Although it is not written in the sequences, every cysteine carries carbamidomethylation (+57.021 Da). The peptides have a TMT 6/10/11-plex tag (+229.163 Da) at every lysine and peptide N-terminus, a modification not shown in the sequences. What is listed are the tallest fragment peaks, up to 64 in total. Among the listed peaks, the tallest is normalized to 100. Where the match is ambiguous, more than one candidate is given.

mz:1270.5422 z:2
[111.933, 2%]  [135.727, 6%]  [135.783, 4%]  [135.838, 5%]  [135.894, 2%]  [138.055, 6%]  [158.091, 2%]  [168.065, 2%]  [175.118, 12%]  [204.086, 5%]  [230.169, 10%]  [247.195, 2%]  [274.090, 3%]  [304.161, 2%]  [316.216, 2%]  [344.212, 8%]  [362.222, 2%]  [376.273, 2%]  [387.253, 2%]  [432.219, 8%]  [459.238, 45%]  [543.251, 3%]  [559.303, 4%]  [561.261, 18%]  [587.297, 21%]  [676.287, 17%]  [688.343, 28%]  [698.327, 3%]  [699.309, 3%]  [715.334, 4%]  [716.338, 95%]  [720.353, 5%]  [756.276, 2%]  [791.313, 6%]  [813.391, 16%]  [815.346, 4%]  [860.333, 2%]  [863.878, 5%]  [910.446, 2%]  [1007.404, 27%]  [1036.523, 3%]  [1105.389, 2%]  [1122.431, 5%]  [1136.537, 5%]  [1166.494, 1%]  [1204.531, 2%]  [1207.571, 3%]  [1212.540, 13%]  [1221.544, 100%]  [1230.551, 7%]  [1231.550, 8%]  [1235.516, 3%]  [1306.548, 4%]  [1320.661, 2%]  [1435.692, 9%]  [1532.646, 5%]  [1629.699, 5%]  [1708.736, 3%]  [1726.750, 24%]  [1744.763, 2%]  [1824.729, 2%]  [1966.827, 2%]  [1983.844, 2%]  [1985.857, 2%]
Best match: NDQEPPPEALDFS[Phospho]DDEQER, confident
Explained intensity: 84%
Bond coverage: 16 of 18
Species: Danio rerio
Neutral mass: 2539.070 Da
Order taken from the database: P7-E8, F12-S13
Identified fragments:
[111.933, 2%] [n/a]  [135.727, 6%] [n/a]  [135.783, 4%] [n/a]  [135.838, 5%] [n/a]  [135.894, 2%] [n/a]  [138.055, 6%] [n/a]  [158.091, 2%] [y1-17]  [168.065, 2%] [n/a]  [175.118, 12%] [y1]  [204.086, 5%] [n/a]  [230.169, 10%] [whole tag]  [247.195, 2%] [n/a]  [274.090, 3%] [n/a]  [304.161, 2%] [y2]  [316.216, 2%] [a1]  [344.212, 8%] [b1]  [362.222, 2%] [n/a]  [376.273, 2%] [n/a]  [387.253, 2%] [n/a]  [432.219, 8%] [y3]  [459.238, 45%] [b2]  [543.251, 3%] [y4-18]  [559.303, 4%] [a3]  [561.261, 18%] [y4]  [587.297, 21%] [b3]  [676.287, 17%] [y5]  [688.343, 28%] [a4]  [698.327, 3%] [b4-18]  [699.309, 3%] [b4-17]  [715.334, 4%] [n/a]  [716.338, 95%] [b4]  [720.353, 5%] [n/a]  [756.276, 2%] [n/a]  [791.313, 6%] [y6]  [813.391, 16%] [b5]  [815.346, 4%] [y14-98^2]  [860.333, 2%] [y7-98]  [863.878, 5%] [y15-98^2]  [910.446, 2%] [b6]  [1007.404, 27%] [y8-98]  [1036.523, 3%] [n/a]  [1105.389, 2%] [y8]  [1122.431, 5%] [y9-98]  [1136.537, 5%] [b8]  [1166.494, 1%] [n/a]  [1204.531, 2%] [n/a]  [1207.571, 3%] [b9]  [1212.540, 13%] [n/a]  [1221.544, 100%] [precursor-98^2]  [1230.551, 7%] [n/a]  [1231.550, 8%] [n/a]  [1235.516, 3%] [y10-98]  [1306.548, 4%] [y11-98]  [1320.661, 2%] [b10]  [1435.692, 9%] [b11]  [1532.646, 5%] [y13-98]  [1629.699, 5%] [y14-98]  [1708.736, 3%] [n/a]  [1726.750, 24%] [y15-98]  [1744.763, 2%] [n/a]  [1824.729, 2%] [y15]  [1966.827, 2%] [n/a]  [1983.844, 2%] [y17-98]  [1985.857, 2%] [n/a]

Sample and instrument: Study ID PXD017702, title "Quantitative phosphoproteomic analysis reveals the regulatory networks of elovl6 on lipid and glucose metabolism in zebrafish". Organism(s): Danio rerio. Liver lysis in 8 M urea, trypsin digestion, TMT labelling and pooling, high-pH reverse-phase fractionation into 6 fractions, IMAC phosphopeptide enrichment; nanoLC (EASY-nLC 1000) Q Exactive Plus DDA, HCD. Sample conditions: material: liver; extract: IMAC phosphopeptide enrichment; tmt mix: wild type and elovl6 knockout livers. The peptides come from proteins digested with trypsin. Recorded with HCD fragmentation (instrument: Q Exactive Plus).